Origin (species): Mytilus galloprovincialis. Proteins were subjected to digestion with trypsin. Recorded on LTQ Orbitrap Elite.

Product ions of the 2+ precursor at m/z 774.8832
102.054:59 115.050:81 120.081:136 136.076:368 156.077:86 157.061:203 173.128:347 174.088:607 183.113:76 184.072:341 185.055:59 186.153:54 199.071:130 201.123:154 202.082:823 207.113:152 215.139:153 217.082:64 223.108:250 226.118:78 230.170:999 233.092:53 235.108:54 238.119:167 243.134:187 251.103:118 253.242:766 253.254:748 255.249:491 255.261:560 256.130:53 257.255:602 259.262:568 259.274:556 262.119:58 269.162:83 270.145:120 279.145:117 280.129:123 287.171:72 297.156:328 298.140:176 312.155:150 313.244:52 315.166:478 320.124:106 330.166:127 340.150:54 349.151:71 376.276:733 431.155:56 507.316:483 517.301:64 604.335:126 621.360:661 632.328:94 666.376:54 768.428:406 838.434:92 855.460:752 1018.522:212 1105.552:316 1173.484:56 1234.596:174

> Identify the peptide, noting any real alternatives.
NSLESYSFNMK[TMT6plex], 99%

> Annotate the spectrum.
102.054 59 E immonium
115.050 81 ?
120.081 136 F immonium
136.076 368 Y immonium
156.077 86 ?
157.061 203 ?
173.128 347 internal SL-CO
174.088 607 a2
183.113 76 internal SL-H2O
184.072 341 b2-H2O
185.055 59 b2-NH3
186.153 54 ?
199.071 130 internal ES-H2O
201.123 154 internal SL
202.082 823 b2
207.113 152 internal SF-CO
215.139 153 internal LE-CO
217.082 64 internal ES
223.108 250 internal SY-CO
226.118 78 ?
230.170 999 tag ion
233.092 53 internal SY-H2O
235.108 54 internal SF
238.119 167 ?
243.134 187 internal LE
251.103 118 internal SY
253.242 766 ?
253.254 748 ?
255.249 491 ?
255.261 560 ?
256.130 53 ?
257.255 602 ?
259.262 568 ?
259.274 556 ?
262.119 58 internal FN
269.162 83 ?
270.145 120 ?
279.145 117 ?
280.129 123 ?
287.171 72 a3
297.156 328 b3-H2O
298.140 176 b3-NH3
312.155 150 internal SLE-H2O
313.244 52 ?
315.166 478 b3
320.124 106 ?
330.166 127 internal SLE
340.150 54 ?
349.151 71 internal SFN
376.276 733 y1
431.155 56 ?
507.316 483 y2
517.301 64 ?
604.335 126 y3-NH3
621.360 661 y3
632.328 94 ?
666.376 54 ?
768.428 406 y4
838.434 92 y5-NH3
855.460 752 y5
1018.522 212 y6
1105.552 316 y7
1173.484 56 b10
1234.596 174 y8

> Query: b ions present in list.
b2, b3 and b10.

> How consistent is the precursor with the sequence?
The calculated m/z equals 774.8819; accordingly, the error equals +1.7 ppm.

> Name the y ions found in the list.
y1, y2, y3, y4, y5, y6, y7 and y8.

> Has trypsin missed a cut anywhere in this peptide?
No.